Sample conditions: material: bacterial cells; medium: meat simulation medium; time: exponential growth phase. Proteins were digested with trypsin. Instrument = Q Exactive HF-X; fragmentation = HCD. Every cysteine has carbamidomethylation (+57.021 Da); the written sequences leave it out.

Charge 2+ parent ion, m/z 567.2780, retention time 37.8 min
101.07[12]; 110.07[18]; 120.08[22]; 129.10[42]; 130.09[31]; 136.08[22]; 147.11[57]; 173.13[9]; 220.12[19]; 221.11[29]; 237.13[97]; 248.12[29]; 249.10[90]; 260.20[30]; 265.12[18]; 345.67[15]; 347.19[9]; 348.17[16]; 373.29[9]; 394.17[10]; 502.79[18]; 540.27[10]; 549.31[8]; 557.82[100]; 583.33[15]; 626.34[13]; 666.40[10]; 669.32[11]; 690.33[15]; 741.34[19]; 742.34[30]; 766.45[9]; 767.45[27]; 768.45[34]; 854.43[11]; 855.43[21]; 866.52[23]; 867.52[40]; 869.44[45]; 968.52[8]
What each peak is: 129.10 (y1-H2O+), 130.09 (y1-NH3+), 136.08 (Imm-Y), 147.11 (y1+), 237.13 (a2+), 265.12 (b2+), 394.17 (internal ETY), 540.27 (y4+), 669.32 (y5+), 869.44 (y7+)
Ranked matches:
1. TYSIETYEK, 99%
Modifications: none
Calculated mass: 1132.5288 Da
Precursor error: +11.1 ppm
Share of listed intensity explained: 33%
Bonds covered: 4 of 8
Protein's organism: Brochothrix thermosphacta
Neutral mass: 1132.541 Da
Stretches of unproven order: T1-Y2, S3-I4, T6-E8